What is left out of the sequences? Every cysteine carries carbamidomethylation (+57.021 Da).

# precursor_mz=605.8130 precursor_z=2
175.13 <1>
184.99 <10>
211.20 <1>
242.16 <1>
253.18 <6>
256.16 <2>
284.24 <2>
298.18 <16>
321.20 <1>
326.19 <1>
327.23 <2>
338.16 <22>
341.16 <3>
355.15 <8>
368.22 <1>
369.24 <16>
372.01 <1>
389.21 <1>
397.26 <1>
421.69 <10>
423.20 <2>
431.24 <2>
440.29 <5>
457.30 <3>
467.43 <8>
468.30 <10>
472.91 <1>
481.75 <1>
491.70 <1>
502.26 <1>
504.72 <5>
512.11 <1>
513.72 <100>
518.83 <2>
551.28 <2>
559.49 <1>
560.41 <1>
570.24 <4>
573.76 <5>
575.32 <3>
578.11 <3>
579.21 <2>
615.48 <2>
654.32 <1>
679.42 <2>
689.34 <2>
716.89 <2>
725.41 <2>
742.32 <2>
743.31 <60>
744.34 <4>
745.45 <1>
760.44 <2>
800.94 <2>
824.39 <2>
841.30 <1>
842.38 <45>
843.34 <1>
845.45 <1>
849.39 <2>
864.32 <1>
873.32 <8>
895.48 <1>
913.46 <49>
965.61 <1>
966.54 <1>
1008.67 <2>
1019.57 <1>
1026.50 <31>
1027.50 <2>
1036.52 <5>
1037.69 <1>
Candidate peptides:
- AILAVM(+15.99)EEYR (confidence 99%)
PTMs: oxidation on M6
Formula: C53H87N13O17S
Precursor mass error: +4.2 ppm
Share of listed intensity explained: 82%
Bonds covered: 9 of 9
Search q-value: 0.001
Protein match: Lipoprotein (MXAN_2525, Q1D9C9)
Residues: 35-44
Precursor neutral mass: 1209.611 Da
Residues whose order the peaks leave open: none
Annotation: y2 at 338.16, y5 at 743.31, y6 at 842.38, y6^2 at 421.69, y7 at 913.46, y7^2 at 457.30, y8 at 1026.50, y8^2 at 513.72, y9^2 at 570.24, b2 at 184.99, b3 at 298.18, b4 at 369.24, b5 at 468.30, b6 at 615.48, b7 at 744.34, b8 at 873.32, b9 at 1036.52, y5-18 at 725.41, y6-18 at 824.39, y8-18^2 at 504.72, a4 at 341.16, a5 at 440.29, b7+i at 745.45, y6+i at 843.34, y8+i at 1027.50, b9+i at 1037.69

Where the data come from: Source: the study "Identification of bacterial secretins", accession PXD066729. Sample details: organism: Myxococcus xanthus; strain: DK1622; material: cell envelope. The sample was digested using trypsin. MS instrument: LTQ Orbitrap Elite | fragmentation: CID. Low-resolution MS/MS; allow 0.5 m/z on fragment masses.